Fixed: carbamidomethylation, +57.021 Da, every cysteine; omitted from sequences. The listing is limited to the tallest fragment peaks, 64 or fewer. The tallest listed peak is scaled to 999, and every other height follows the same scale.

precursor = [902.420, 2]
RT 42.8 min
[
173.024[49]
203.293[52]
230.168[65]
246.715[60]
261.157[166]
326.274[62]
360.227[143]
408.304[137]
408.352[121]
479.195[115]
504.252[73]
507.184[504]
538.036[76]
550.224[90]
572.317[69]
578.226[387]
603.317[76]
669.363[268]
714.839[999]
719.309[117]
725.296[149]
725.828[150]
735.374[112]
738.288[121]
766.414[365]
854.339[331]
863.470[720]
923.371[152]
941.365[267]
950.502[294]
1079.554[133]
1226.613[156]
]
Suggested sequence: [Gln->pyro-Glu]-QEEHAFESPPPPDVGGK
Conf.: high
Modified residues: cyclisation to pyroglutamate on the N-terminus
Formula: C80H114N20O28
Explained intensity: 65%
Protein: Protrudin (ZFYVE27, Q5T4F4)
Labelled peaks:
y9	863.47
b4	507.18
b5	578.23
y8	766.41
b7	854.34
y10	950.50
y7	669.36
b8	941.37
y3	261.16
y12	1226.61
b8-H2O	923.37
b6	725.30
y4	360.23
y11	1079.55
a4	479.20
internal PPPPDV	603.32
internal PPPPD	504.25

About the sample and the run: Organism: Homo sapiens. Proteins were proteolysed with trypsin. Note that fragmentation was by HCD.